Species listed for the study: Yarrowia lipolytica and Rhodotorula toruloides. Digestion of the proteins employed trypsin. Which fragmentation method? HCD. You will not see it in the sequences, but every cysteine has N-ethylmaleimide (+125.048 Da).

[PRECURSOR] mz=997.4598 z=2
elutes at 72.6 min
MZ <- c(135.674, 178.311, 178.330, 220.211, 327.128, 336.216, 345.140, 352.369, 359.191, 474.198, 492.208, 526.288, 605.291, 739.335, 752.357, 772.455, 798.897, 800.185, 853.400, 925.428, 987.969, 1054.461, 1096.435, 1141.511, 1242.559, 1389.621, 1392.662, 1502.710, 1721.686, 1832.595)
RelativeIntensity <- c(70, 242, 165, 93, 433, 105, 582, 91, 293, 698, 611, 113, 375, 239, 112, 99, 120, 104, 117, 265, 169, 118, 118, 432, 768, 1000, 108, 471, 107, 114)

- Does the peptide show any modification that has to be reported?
  Yes. Modification(s): acetylation on the N-terminus.

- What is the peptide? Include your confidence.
  1. (ac)-SNTFLFTSESVGEGHPDK (confidence 99%)

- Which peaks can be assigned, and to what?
  b3-H2O (327.128); b3 (345.140); y3 (359.191); b4-H2O (474.198); b4 (492.208); b5 (605.291); y7 (739.335); b6 (752.357); b7 (853.400); y9 (925.428); y11 (1141.511); y12 (1242.559); y13 (1389.621); y14 (1502.710)

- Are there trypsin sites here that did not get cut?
  Missed cleavages: none.

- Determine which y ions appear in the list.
  y3, y7, y9, y11, y12, y13 and y14.

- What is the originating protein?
  S-adenosylmethionine synthase (RHTO0S_02e15808g, A0A061AIW3, Rhodotorula toruloides), residues 2 to 19.